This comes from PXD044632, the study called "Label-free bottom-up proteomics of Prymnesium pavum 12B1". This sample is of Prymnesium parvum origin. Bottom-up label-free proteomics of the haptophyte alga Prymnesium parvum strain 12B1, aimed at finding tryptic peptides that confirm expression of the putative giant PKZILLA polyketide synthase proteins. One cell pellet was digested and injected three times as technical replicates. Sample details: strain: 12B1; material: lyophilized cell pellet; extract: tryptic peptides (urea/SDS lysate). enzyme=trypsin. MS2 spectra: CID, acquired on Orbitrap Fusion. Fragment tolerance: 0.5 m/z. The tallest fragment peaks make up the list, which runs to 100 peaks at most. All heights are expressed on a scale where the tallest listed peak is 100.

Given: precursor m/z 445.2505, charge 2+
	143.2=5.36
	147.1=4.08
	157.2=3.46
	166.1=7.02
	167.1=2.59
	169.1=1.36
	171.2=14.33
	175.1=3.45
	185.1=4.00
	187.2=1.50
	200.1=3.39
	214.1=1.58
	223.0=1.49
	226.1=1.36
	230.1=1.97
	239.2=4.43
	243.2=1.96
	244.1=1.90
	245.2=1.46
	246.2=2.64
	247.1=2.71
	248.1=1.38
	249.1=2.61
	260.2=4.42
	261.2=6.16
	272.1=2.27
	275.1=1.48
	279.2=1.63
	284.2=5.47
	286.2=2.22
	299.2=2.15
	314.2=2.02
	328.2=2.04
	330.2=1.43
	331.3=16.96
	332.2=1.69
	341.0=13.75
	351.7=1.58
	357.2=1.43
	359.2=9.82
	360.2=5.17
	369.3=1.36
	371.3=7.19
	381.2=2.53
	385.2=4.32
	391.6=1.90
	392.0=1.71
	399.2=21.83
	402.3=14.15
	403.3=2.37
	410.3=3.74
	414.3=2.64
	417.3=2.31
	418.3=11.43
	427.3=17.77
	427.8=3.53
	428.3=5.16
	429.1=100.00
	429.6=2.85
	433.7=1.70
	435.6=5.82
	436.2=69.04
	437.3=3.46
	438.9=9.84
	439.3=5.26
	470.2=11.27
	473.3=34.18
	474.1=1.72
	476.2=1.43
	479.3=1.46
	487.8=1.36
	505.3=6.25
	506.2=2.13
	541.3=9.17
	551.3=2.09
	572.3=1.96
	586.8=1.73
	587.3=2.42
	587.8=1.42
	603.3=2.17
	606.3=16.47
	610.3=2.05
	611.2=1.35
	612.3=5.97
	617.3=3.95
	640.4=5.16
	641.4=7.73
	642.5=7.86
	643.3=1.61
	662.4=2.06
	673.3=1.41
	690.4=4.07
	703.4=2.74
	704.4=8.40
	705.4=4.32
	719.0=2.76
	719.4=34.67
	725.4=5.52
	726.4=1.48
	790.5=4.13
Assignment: VALTSDVGK
Match confidence: high
Molecular formula: C38H68N10O14 | Precursor mass error: -5.8 ppm | Matched intensity: 29% | Bonds covered: 7 of 8 | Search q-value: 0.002 | Order taken from the database: V7-G8
Interpreted peaks:
| m/z | ion |
|---|---|
| 436.2 | prec-H2O^2 |
| 719.4 | y7 |
| 606.3 | y6 |
| 171.2 | b2 |
| 418.3 | y4 |
| 505.3 | y5 |
| 725.4 | b8-H2O |
| 284.2 | b3 |
| 143.2 | a2 |
| 385.2 | b4 |
| 790.5 | y8 |
| 147.1 | y1 |
| 587.3 | b6 |
| 286.2 | y3-NH3 |
| 506.2 | y5 M+1 |
| 726.4 | b8-H2O M+1 |